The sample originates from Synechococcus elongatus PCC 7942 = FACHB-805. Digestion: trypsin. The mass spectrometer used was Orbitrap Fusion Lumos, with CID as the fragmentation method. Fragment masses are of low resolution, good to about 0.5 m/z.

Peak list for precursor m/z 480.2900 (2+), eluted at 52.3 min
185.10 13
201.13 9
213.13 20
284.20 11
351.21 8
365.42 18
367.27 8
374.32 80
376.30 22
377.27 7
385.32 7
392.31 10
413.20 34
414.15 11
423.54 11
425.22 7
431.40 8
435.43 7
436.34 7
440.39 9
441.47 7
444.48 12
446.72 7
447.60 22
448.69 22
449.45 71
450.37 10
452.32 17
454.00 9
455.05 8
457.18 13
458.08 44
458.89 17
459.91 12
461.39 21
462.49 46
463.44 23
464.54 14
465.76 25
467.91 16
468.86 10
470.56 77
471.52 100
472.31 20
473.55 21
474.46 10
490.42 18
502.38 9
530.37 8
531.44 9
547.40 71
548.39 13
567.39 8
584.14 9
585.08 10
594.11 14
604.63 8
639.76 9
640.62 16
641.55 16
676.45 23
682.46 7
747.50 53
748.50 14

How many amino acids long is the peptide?
A total of 7 residues.

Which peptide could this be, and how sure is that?
1) LVAEGNK(tmt) (confidence 99%)

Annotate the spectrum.
376.30 = y1; 490.42 = y2; 547.40 = y3; 676.45 = y4; 747.50 = y5; 374.32 = y5^2+; 213.13 = b2; 284.20 = b3; 413.20 = b4; 530.37 = y3-NH3; 452.32 = b5-H2O; 385.32 = a4; 471.52 = parent-H2O^2+; 377.27 = y1 isotope; 414.15 = b4 isotope; 548.39 = y3 isotope; 748.50 = y5 isotope